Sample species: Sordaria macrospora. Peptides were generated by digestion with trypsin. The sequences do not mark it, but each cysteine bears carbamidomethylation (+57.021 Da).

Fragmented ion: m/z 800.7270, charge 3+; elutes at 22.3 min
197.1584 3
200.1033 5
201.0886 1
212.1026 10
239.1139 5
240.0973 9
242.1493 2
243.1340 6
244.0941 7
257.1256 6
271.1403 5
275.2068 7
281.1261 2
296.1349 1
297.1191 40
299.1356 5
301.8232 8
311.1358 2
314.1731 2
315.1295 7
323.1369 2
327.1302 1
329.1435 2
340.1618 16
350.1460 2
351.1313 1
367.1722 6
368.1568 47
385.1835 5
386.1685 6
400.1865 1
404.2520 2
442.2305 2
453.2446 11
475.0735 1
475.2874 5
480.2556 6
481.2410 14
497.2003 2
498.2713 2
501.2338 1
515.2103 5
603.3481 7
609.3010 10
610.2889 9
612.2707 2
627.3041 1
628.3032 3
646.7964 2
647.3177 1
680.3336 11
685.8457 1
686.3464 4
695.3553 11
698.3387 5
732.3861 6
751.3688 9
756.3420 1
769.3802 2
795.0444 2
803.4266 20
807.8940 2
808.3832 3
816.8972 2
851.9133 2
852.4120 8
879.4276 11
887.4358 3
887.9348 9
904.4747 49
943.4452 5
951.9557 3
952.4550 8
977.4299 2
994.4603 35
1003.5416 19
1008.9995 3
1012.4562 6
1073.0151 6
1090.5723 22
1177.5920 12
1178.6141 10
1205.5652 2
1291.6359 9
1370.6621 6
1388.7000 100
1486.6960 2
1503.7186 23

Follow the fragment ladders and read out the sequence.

The precursor, m/z 800.7270 with charge state 3+, has neutral mass 2399.159 Da.

y series, read from the C-terminus, beginning at water plus a proton (19.018):
y2 275.2068: +256.1890 = a gap consistent with K + K
y3 404.2520: +129.0452 = E
y4 475.2874: +71.0354 = A
y5 603.3481: +128.0607 = Q
y6 732.3861: +129.0380 = E
y7 803.4266: +71.0405 = A
y8 904.4747: +101.0481 = T
y9 1003.5416: +99.0669 = V
y10 1090.5723: +87.0307 = S
y11 1177.5920: +87.0197 = S
y12 1291.6359: +114.0439 = N
y13 1388.7000: +97.0641 = P
y14 1503.7186: +115.0186 = D
End of the y ladder to MH+: 896.45 = an open gap

b ladder as read from the N-terminus, with a proton (1.007) as the base:
b2 257.1256: +256.1183 = a gap consistent with Q + Q
b 385.1835: +128.0579 = tentatively Q, or A + G, order unknown
b 498.2713: +113.0878 = L/I
b 627.3041: +129.0328 = E
b 698.3387: +71.0346 = A
b 769.3802: +71.0415 = A
b 1012.4562: +243.0760 = tentatively D + Q, or E + N, order unknown

Given the precursor mass, the b ion at 769.3802 and the y ion at 1503.7186 break bonds that are 128.07 apart: Q

Putting the steps together: [256.1183][128.0579]LEAAQDPNSSVTAEQAE[256.1890]. This is not a full sequence. Each L may be isoleucine.

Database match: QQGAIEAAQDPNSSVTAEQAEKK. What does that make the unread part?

The gap of 256.1183 is QQ, calculated 256.117.
The gap of 128.0579 is GA, calculated 128.059.
The gap of 256.1890 is KK, calculated 256.190.
Whole peptide: calculated 2399.156 Da, measured 2399.159.

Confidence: 0.99
Peak labels:
mz,ion
200.1033,int AQ
201.0886,int EA
212.1026,int PN
239.1139,b2-H2O
240.0973,b2-NH3
242.1493,int GAI
243.1340,int IE
244.0941,int QD
257.1256,b2
271.1403,int AAQ
275.2068,y2
281.1261,int PNS-H2O
296.1349,b3-H2O
297.1191,b3-NH3
299.1356,int PNS
311.1358,int AEQ-H2O
314.1731,int AIE
315.1295,int AQD
327.1302,int DPN
329.1435,int AEQ
367.1722,b4-H2O
368.1568,b4-NH3
385.1835,b4
386.1685,int AAQD
404.2520,y3
475.2874,y4
480.2556,b5-H2O
481.2410,b5-NH3
498.2713,b5
603.3481,y5
609.3010,b6-H2O
610.2889,b6-NH3
627.3041,b6
680.3336,b7-H2O
685.8457,y13-H2O 2+
686.3464,y13-NH3 2+
698.3387,b7
732.3861,y6
751.3688,b8-H2O
769.3802,b8
795.0444,precursor-NH3 3+
803.4266,y7
807.8940,y15-NH3 2+
851.9133,y16 2+
879.4276,b9-H2O
887.4358,y17 2+
904.4747,y8
943.4452,y18-NH3 2+
951.9557,y18 2+
994.4603,b10-H2O
1003.5416,y9
1012.4562,b10
1090.5723,y10
1177.5920,y11
1205.5652,b12-H2O
1291.6359,y12
1388.7000,y13
1486.6960,y14-NH3
1503.7186,y14